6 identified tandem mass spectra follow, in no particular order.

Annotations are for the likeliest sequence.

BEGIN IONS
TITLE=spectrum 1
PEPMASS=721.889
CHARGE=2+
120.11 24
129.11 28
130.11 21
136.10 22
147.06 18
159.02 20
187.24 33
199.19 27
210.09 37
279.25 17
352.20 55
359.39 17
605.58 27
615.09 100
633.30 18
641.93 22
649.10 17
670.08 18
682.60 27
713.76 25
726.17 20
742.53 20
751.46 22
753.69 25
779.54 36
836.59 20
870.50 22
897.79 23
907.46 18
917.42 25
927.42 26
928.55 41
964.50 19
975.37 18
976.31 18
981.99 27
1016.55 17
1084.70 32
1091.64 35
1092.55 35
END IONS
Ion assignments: 147.06 is y1, 359.39 is y3, 928.55 is y7, 1091.64 is y8, 615.09 is y9++, 352.20 is b3, 1084.70 is b8, 649.10 is b10++, 129.11 is y1-H2O, 187.24 is a2, 713.76 is precursor-NH3++, 136.10 is Y immonium
Putative peptide: TLHYEC[+125.0477]IVLVK
Conf.: 90%
Taxon: Homo sapiens

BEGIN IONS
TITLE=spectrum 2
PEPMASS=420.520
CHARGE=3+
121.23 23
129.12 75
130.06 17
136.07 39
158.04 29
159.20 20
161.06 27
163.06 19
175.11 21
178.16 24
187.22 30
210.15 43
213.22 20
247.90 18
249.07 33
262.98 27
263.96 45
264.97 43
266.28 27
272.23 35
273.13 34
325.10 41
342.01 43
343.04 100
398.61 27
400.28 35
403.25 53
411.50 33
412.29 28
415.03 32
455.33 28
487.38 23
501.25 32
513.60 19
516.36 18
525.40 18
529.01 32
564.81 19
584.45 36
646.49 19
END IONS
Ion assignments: 175.11 is y1, 272.23 is y2, 400.28 is y3, 158.04 is y1-NH3, 501.25 is a3, 529.01 is b3 or y4, 136.07 is Y immonium
Putative peptide: HYC[+125.0477]DSEKPR
Conf.: 85%
Competing matches: anything else 15%
Taxon: Homo sapiens

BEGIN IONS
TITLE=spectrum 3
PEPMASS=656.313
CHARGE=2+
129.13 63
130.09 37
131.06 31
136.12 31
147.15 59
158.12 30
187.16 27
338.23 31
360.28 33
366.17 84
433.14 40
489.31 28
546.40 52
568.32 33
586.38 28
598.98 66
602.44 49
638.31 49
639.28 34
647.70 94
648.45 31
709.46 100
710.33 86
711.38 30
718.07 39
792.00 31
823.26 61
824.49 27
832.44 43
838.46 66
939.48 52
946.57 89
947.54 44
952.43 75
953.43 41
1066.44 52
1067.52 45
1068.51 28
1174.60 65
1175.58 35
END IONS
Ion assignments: 147.15 is y1, 360.28 is y3, 489.31 is y4, 602.44 is y5, 832.44 is y7, 946.57 is y8, 1174.60 is y9, 366.17 is b2, 823.26 is b6, 952.43 is b7, 1066.44 is b8, 129.13 is y1-H2O, 338.23 is a2, 647.70 is precursor-H2O++, 947.54 is y8 isotope, 953.43 is b7 isotope, 1175.58 is y9 isotope
Putative peptide: HC[+125.0477]NMVLENVK
Conf.: 90%
Taxon: Homo sapiens

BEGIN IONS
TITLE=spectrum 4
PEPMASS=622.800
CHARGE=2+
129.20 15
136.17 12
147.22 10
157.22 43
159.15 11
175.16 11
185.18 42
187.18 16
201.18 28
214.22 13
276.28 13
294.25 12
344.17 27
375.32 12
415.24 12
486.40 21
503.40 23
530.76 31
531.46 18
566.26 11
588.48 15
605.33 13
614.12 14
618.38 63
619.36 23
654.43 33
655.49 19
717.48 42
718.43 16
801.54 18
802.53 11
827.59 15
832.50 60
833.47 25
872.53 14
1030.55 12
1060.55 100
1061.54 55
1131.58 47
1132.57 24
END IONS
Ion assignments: 175.16 is y1, 276.28 is y2, 375.32 is y3, 503.40 is y4, 618.38 is y5, 717.48 is y6, 832.50 is y7, 1060.55 is y8, 530.76 is y8++, 1131.58 is y9, 566.26 is y9++, 185.18 is b2, 486.40 is y4-NH3, 157.22 is a2, 614.12 is precursor-H2O++, 619.36 is y5 isotope, 718.43 is y6 isotope, 833.47 is y7 isotope, 1061.54 is y8 isotope, 1132.57 is y9 isotope
Putative peptide: LAC[+125.0477]DVDQVTR
Conf.: 90%
Taxon: Homo sapiens

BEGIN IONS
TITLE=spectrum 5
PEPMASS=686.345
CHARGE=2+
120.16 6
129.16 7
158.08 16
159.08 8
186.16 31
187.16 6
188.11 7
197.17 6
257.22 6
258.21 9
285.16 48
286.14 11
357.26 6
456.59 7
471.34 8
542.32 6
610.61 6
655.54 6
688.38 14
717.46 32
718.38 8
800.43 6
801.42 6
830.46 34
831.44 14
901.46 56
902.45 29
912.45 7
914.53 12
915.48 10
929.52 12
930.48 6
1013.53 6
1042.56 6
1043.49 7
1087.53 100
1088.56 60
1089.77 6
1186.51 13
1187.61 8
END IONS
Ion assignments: 717.46 is y5, 830.46 is y6, 901.46 is y7, 1087.53 is y8, 1186.51 is y9, 186.16 is b2, 285.16 is b3, 471.34 is b4, 542.32 is b5, 655.54 is b6, 257.22 is a3, 158.08 is a2 or y1-NH3, 159.08 is W immonium, 718.38 is y5 isotope, 831.44 is y6 isotope, 902.45 is y7 isotope, 1088.56 is y8 isotope, 1187.61 is y9 isotope
Putative peptide: NAVWALSNLC[+125.0477]R
Conf.: 90%

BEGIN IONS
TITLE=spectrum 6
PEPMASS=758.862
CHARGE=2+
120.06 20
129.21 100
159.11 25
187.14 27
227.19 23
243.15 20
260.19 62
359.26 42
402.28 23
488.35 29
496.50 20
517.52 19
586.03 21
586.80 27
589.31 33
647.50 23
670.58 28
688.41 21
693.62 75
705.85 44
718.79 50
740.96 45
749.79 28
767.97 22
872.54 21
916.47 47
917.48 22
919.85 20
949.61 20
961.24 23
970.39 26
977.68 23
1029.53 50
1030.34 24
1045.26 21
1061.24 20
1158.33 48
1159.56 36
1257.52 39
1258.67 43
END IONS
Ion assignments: 688.41 is y6, 916.47 is y7, 1029.53 is y8, 1257.52 is y10, 693.62 is y11++, 260.19 is b2, 359.26 is b3, 488.35 is b4, 129.21 is y1-H2O, 243.15 is b2-NH3, 749.79 is precursor-H2O++, 120.06 is F immonium, 917.48 is y7 isotope, 1030.34 is y8 isotope
Putative peptide: MKVELC[+125.0477]SFSGYK
Conf.: 90%
Taxon: Homo sapiens

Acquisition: Sampled organism(s): Homo sapiens. Protein digestion was performed with trypsin. The fragment scans are low resolution (about ±0.5 m/z).